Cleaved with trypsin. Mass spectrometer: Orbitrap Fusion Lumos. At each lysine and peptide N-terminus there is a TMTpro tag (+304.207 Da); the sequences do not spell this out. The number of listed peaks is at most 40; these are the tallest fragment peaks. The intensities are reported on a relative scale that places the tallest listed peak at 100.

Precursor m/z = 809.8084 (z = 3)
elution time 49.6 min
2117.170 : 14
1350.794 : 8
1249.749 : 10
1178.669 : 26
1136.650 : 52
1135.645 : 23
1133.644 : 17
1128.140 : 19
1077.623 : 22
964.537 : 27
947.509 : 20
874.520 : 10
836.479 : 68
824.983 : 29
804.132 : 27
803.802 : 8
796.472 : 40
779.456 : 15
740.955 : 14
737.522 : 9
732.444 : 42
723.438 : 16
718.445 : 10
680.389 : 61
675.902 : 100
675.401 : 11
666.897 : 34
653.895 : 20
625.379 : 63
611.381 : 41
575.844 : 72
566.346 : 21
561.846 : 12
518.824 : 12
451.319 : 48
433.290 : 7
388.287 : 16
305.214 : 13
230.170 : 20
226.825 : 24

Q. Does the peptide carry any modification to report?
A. No reportable modification.

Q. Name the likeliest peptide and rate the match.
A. KQGNNVTLQGVNDK 99%

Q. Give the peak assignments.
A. cleaved tag = 305.214; b2++ = 433.290; y1+ = 451.319; b4++ = 518.824; y2+ = 566.346; b5++ = 575.844; b6++ = 625.379; b7-H2O++ = 666.897; b7++ = 675.902; y3+ = 680.389; b8-H2O++ = 723.438; b8++ = 732.444; b1+ = 737.522; y4+ = 779.456; b9++ = 796.472; parent-H2O+++ = 803.802; parent-NH3+++ = 804.132; b10++ = 824.983; y5+ = 836.479; b11++ = 874.520; y6-NH3+ = 947.509; y6+ = 964.537; y7+ = 1077.623; y8+ = 1178.669; b6+ = 1249.749; b7+ = 1350.794